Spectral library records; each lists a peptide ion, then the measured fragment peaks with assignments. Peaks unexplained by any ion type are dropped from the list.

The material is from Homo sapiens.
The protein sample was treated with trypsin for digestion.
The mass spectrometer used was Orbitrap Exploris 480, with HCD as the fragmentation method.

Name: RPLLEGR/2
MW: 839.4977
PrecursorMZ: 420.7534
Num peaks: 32
112.086 31 immonium R-NH3
157.108 38 y(1)-H2O
158.091 22 y(1)-NH3
175.118 45 y(1)
183.148 8 int PL-CO
211.143 8 int PL
215.113 11 y(2)-NH3
215.138 6 int LE-CO
232.139 70 y(2)
237.133 8 b(2)-NH3
243.132 4 int LE
254.160 6 b(2)
324.225 4 int PLL
342.704 14 y(6)(2+)
361.185 6 y(3)
367.243 8 b(3)
411.750 17 parent-H2O(2+)
412.241 79 parent-NH3(2+)
452.333 5 a(4)
453.267 3 int PLLE
463.301 4 b(4)-NH3
474.264 18 y(4)
480.327 13 b(4)
581.375 17 a(5)
587.350 18 y(5)
592.344 12 b(5)-NH3
609.370 34 b(5)
638.397 4 a(6)
649.362 4 b(6)-NH3
666.390 15 b(6)
667.379 15 y(6)-NH3
684.400 100 y(6)
Estimated confidence: confident

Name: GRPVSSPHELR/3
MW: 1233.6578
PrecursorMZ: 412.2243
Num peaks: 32
110.071 42 immonium H
112.086 11 immonium R-NH3
158.091 11 y(1)-NH3
169.133 27 int PV-CO
175.118 55 y(1)
197.102 36 b(2)-NH3
197.126 15 int PV
214.129 26 b(2)
235.118 13 int PH
240.136 9 b(5)-H2O(2+)
267.106 8 int HE
277.655 49 y(4)(2+)
283.653 7 b(6)-H2O(2+)
288.201 56 y(2)
326.181 64 y(5)(2+)
341.183 13 b(7)(2+)
399.230 9 y(3)-H2O
400.220 18 y(3)-NH3
406.220 8 parent-H2O(3+)
409.714 11 b(8)(2+)
417.244 66 y(3)
479.271 22 b(5)-H2O
497.280 28 b(5)
537.272 7 y(4)-NH3
554.301 100 y(4)
556.315 49 a(6)
566.301 39 b(6)-H2O
584.312 91 b(6)
651.353 57 y(5)
738.381 7 y(6)
825.417 25 y(7)
924.481 7 y(8)
Estimated confidence: confident